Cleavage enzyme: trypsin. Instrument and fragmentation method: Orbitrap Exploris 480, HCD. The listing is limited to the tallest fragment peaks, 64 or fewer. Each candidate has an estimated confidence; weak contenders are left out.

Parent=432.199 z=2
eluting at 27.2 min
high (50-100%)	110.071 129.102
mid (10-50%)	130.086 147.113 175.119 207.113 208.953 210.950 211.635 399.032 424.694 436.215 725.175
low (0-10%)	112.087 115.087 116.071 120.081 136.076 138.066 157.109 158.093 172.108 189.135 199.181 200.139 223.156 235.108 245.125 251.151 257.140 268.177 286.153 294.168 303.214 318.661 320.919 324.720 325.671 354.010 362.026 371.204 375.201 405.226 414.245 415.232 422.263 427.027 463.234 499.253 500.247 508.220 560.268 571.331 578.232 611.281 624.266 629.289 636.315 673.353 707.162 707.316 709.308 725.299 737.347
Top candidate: SFEEHSK (strong, 90%)
Mods: none; Formula: C37H54N10O14; Calculated monoisotopic mass: 862.3821 Da; Intensity explained: 39%; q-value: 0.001; Order not fixed by the main ion series: S1-F2, H5-S6
Fragment ions: y1 at 147.113 | y3 at 371.204 | y4 at 500.247 | y5 at 629.289 | b2 at 235.108 | y1-H2O at 129.102 | y1-NH3 at 130.086 | y5-H2O at 611.281 | a2 at 207.113 | Imm-H at 110.071 | Imm-F at 120.081